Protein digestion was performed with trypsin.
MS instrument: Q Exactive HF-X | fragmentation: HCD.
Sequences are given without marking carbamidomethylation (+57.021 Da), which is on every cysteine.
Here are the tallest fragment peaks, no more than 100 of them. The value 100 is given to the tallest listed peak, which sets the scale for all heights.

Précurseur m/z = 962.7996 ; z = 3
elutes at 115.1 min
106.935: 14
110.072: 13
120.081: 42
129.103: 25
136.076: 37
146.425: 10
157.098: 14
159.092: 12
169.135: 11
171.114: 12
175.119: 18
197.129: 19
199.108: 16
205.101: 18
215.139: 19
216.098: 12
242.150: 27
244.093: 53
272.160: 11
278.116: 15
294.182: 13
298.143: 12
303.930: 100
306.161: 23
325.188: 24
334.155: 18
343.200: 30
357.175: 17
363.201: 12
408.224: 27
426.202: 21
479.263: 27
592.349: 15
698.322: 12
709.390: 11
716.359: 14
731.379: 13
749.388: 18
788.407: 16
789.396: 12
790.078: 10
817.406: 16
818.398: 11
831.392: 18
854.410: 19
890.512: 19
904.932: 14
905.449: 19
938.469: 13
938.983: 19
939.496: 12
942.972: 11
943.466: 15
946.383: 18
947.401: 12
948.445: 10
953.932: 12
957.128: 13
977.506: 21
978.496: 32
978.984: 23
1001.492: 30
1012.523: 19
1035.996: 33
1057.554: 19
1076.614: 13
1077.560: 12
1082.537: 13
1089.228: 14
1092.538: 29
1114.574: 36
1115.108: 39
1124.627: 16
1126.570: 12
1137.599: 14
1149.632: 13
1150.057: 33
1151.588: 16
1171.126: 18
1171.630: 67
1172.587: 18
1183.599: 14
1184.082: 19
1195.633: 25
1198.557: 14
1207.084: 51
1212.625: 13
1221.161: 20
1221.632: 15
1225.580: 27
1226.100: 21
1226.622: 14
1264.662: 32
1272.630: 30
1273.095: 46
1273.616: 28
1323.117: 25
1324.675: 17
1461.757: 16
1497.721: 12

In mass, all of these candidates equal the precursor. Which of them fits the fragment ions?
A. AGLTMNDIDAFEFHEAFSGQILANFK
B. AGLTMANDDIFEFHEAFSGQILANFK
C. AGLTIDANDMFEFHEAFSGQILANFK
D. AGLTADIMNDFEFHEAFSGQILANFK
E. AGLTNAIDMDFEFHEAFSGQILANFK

Answer: A (AGLTMNDIDAFEFHEAFSGQILANFK).

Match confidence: firm, 99%
Fragment ions:
110.072,imm. H
120.081,imm. F
129.103,y1-H2O
242.150,b3
272.160,int(GLT)
294.182,y2
325.188,b4-H2O
343.200,b4
408.224,y3
479.263,y4
592.349,y5
731.379,y13++
890.512,y8
942.972,y16++
943.466,y16++ iso1
957.128,parent-NH3+++
978.496,y17++
1035.996,y18++
1092.538,y19++
1124.627,y10
1150.057,y20++
1195.633,y11
1198.557,y21-NH3++
1207.084,y21++
1323.117,y23++
1324.675,y12
1461.757,y13